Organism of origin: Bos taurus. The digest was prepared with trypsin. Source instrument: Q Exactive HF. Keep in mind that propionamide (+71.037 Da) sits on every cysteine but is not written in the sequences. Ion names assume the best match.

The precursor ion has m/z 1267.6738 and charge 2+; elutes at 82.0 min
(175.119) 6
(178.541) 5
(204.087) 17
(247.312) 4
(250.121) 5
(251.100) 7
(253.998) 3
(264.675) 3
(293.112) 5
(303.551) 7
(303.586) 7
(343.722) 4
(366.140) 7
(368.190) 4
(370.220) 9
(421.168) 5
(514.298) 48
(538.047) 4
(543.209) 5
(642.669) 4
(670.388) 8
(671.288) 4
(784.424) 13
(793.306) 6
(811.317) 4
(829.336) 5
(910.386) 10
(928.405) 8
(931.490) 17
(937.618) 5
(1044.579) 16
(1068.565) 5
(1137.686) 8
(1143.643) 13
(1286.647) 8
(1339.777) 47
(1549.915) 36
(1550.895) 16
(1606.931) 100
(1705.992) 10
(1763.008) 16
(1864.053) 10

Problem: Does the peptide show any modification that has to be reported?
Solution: None.

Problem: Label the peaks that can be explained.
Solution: 175.119 (y(1)), 514.298 (y(4)), 670.388 (y(6)), 784.424 (y(7)), 931.490 (y(8)), 1044.579 (y(9)), 1143.643 (y(10)), 1339.777 (y(12)), 1549.915 (y(14)), 1606.931 (y(15)), 1705.992 (y(16)), 1763.008 (y(17)), 1864.053 (y(18)), 251.100 (b(2)), 543.209 (b(4)), 829.336 (b(7)), 928.405 (b(8)), 811.317 (b(7)-H2O), 910.386 (b(8)-H2O), 293.112 (int. YE), 368.190 (int. NGVP), 421.168 (int. YEQ)

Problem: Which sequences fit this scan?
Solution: SYYEQTGVGPLPVVLFNGVPLER
Conf.: 0.99
Also possible: none found

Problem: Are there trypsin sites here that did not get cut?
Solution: No, none.